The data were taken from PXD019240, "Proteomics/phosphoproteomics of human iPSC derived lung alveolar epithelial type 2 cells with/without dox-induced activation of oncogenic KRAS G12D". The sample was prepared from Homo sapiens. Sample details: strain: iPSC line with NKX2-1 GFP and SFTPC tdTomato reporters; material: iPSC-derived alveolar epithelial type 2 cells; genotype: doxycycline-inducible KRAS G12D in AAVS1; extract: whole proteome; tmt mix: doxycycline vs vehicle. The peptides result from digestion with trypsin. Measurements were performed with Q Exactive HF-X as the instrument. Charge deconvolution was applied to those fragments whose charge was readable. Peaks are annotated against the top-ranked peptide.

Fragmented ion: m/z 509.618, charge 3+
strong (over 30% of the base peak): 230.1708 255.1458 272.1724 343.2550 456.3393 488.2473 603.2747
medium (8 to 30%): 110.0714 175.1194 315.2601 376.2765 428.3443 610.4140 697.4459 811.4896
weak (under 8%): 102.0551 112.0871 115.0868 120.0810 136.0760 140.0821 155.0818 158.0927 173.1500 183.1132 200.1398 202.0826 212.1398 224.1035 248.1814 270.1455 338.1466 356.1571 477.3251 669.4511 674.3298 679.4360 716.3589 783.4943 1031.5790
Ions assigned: 102.0551 is imm. E, 112.0871 is imm. R-17, 155.0818 is int PG, 158.0927 is y1-17, 175.1194 is y1, 202.0826 is int SN, 230.1708 is intact tag, 255.1458 is y2-17, 272.1724 is y2, 315.2601 is a1, 343.2550 is b1, 356.1571 is int PGSN, 428.3443 is a2, 456.3393 is b2, 488.2473 is y4, 603.2747 is y5, 610.4140 is b4, 669.4511 is a5, 679.4360 is b5-18, 697.4459 is b5, 716.3589 is y6, 783.4943 is a6, 811.4896 is b6
Best match: (tmt)-LIPGSNLDSEPR - 0.99
Theoretical neutral mass: 1525.8303 Da
Share of listed intensity explained: 86%
Measured neutral mass: 1525.832 Da
Order not fixed by the main ion series: P3-G4, S9-E10